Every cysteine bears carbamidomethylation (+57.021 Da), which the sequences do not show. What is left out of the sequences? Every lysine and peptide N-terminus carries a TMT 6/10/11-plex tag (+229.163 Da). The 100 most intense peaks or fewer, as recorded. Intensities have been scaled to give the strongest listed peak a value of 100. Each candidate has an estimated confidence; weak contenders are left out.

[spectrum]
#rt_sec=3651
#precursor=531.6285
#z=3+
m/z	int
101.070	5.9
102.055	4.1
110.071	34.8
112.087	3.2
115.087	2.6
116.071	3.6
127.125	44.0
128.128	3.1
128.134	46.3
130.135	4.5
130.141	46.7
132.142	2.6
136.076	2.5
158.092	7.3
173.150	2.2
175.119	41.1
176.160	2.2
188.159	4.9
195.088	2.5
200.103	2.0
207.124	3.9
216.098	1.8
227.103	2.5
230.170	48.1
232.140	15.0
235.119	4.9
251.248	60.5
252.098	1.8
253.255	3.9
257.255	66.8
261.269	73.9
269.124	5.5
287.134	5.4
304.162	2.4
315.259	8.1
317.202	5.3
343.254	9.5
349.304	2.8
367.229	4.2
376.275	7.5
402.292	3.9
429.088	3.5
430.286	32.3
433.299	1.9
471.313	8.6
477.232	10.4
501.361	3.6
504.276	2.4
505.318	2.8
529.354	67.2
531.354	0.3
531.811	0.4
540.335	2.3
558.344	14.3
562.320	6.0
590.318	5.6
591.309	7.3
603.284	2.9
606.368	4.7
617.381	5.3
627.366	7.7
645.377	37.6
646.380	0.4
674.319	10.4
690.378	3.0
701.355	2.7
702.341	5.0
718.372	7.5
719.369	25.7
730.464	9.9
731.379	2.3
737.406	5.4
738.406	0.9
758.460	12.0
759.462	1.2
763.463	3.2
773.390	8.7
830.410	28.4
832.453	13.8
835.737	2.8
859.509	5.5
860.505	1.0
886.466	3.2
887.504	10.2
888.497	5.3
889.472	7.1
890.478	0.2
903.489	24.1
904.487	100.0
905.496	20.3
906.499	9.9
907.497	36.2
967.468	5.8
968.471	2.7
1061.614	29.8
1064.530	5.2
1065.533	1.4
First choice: SLVPHGVAQQDGR
Match confidence: high
Modified residues: only the fixed ones
Calculated monoisotopic mass: 1591.8633 Da
Error: +0.2 ppm
Explained intensity: 39%
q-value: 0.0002
Protein: Multiple PDZ domain protein (MGAL_10B038269, A0A8B6HKV2)
Position in protein: 781-793
Species: Mytilus galloprovincialis
Residues the ladder does not order: Q9-D11
Assigned peaks:
175.12  y1
232.14  y2
603.28  y5
674.32  y6
773.39  y7
830.41  y8
967.47  y9
1064.53  y10
317.20  b1
430.29  b2
529.35  b3
763.46  b5
158.09  y1-NH3
402.29  a2
501.36  a3
101.07  imm. Q
110.07  imm. H
112.09  imm. R-NH3
230.17  intact tag
127.13  reporter ion
128.13  reporter ion
128.13  reporter ion
130.14  reporter ion
130.14  reporter ion
968.47  y9 iso1
1065.53  y10 iso1
Further peaks fit a co-eluting peptide: LQSSIER (2+, m/z 531.31): y2 304.16, b2 471.31, y4 504.28, b3 558.34, y5 591.31, b4 645.38, y6 719.37, b5 758.46, b6 887.50

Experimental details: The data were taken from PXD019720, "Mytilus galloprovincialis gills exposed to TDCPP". The sample analysed here came from Mytilus galloprovincialis. Sample details: run type: fraction series; material: gills; mixed conditions: control, solvent control (acetone) and TDCPP 10 µg/L at 7 and 28 days; extract: high pH reversed-phase peptide fraction; fraction: fraction 7. The proteins were cleaved with trypsin. Which instrument? LTQ Orbitrap Elite.